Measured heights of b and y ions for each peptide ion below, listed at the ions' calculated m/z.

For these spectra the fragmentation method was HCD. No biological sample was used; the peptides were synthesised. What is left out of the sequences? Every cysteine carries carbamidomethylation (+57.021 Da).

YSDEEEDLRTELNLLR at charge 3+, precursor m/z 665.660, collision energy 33
175.119  130 = y1
251.103  160 = b2
288.203  20 = y2
366.130  50 = b3
401.287  10 = y3
495.172  10 = b4
507.806  30 = y8²⁺
515.330  20 = y4
564.348  680 = y9²⁺
621.862  110 = y10²⁺
628.414  60 = y5
686.383  170 = y11²⁺
750.904  300 = y12²⁺
757.457  20 = y6
815.426  360 = y13²⁺
858.504  50 = y7
872.939  890 = y14²⁺
916.455  1000 = y15²⁺

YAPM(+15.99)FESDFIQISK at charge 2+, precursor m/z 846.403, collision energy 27
234.145  40 = y2
235.108  20 = b2
347.229  20 = y3
475.287  20 = y4
680.826  10 = y11²⁺
729.353  1000 = y12²⁺
735.440  20 = y6
764.871  30 = y13²⁺
850.467  10 = y7
937.499  40 = y8
1066.542  40 = y9
1213.610  100 = y10
1360.645  20 = y11
1457.698  20 = y12

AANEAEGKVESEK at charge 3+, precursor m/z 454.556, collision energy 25
143.081  160 = b2
147.113  20 = y1
257.124  20 = b3
363.187  20 = y3
388.711  50 = y7²⁺
453.232  30 = y8²⁺
488.751  140 = y9²⁺
492.230  20 = y4
553.272  130 = y10²⁺
591.298  30 = y5
610.294  1000 = y11²⁺
645.812  340 = y12²⁺
776.415  30 = y7
905.457  20 = y8
976.495  30 = y9

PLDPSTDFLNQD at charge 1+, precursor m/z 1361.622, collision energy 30
326.171  1000 = b3
611.304  400 = b6
726.330  973 = b7
873.399  960 = b8
986.483  707 = b9
1036.458  947 = y9

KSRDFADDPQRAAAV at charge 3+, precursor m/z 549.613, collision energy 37
118.086  440 = y1
189.123  260 = y2
244.135  40 = b4²⁺
317.669  30 = b5²⁺
353.188  120 = b6²⁺
356.709  270 = y7²⁺
372.235  40 = b3
410.701  180 = b7²⁺
468.215  270 = b8²⁺
487.299  80 = y5
516.741  20 = b9²⁺
580.770  10 = b10²⁺
615.357  200 = y6
634.331  40 = b5
658.821  110 = b11²⁺
694.339  140 = b12²⁺
705.368  80 = b6
712.410  1000 = y7
716.352  190 = y13²⁺
729.858  310 = b13²⁺
759.868  80 = y14²⁺
765.376  230 = b14²⁺
820.395  220 = b7
827.437  80 = y8
935.422  470 = b8
942.464  50 = y9
1160.569  10 = y11